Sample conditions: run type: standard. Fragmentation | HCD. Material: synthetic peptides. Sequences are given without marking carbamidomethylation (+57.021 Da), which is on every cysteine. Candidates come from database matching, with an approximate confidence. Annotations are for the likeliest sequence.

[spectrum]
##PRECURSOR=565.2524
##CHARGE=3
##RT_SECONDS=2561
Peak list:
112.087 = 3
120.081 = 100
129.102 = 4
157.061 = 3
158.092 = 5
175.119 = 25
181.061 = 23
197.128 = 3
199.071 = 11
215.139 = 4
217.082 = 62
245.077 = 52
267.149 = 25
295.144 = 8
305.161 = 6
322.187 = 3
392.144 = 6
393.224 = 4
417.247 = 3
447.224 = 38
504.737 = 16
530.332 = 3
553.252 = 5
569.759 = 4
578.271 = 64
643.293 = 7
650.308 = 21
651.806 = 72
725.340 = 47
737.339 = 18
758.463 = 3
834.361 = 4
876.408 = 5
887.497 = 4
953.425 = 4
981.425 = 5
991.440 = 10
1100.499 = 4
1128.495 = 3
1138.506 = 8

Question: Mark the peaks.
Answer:
* 112.09 = imm. R-NH3
* 120.08 = imm. F
* 158.09 = y1-NH3
* 175.12 = y1
* 217.08 = a2
* 245.08 = b2
* 267.15 = internal FF-CO
* 295.14 = internal FF
* 305.16 = y2-NH3
* 322.19 = y2
* 392.14 = b3
* 393.22 = y3
* 447.22 = y7^2
* 504.74 = y8^2
* 553.25 = y4
* 569.76 = y9-NH3^2
* 578.27 = y9^2
* 643.29 = y10-NH3^2
* 650.31 = y5
* 651.81 = y10^2
* 725.34 = y11^2
* 737.34 = y6
* 876.41 = y7-NH3
* 991.44 = y8-NH3
* 1138.51 = y9-NH3

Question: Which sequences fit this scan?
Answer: DEFFFDRSPCAFR (confidence 0.99)

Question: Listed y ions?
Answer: y1, y2, y3, y4, y5, y6, y7, y8, y9, y10 and y11.